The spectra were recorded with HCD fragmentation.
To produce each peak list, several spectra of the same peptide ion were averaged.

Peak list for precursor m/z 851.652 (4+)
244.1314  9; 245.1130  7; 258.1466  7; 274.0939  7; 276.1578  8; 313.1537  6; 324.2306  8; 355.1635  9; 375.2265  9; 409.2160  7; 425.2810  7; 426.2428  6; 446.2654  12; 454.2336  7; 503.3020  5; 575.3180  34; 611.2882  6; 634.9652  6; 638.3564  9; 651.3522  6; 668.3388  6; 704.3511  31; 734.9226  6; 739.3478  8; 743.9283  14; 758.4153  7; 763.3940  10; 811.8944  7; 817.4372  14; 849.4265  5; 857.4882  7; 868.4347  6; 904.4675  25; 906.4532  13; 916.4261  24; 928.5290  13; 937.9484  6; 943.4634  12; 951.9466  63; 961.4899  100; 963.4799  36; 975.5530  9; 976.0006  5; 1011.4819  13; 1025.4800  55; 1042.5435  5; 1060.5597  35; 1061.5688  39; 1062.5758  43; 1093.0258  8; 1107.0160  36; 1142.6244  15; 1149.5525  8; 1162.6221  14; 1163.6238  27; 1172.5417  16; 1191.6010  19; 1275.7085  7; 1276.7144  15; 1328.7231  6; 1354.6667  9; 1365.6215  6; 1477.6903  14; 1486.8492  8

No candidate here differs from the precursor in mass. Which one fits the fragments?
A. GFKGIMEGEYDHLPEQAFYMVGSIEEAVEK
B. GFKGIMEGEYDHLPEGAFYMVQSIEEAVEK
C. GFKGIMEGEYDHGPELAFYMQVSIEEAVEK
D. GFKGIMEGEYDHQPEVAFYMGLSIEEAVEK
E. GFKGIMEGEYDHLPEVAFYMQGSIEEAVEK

A; GFKGIMEGEYDHLPEQAFYMVGSIEEAVEK. Matching the b and y ions to the spectrum gives 21 for A, 14 for B, 13 for C, 10 for D and 13 for E.

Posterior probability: 0.99
What each peak is:
276.16 y2
375.23 y3
446.27 y4
704.35 y6
817.44 y7
904.47 y8
961.49 y9
1060.56 y10
1191.60 y11
1354.67 y12
503.30 b5
763.39 b7
1477.69 b13
739.35 b13++
916.43 b16++
611.29 b16+++
951.95 b17++
634.97 b17+++
1025.48 b18++
1107.02 b19++
1172.54 b20++
258.15 y2-H2O
1042.54 y10-H2O
244.13 int(VGS)
355.16 int(PEQ)
1061.57 y10 13C
1062.58 y10 13C2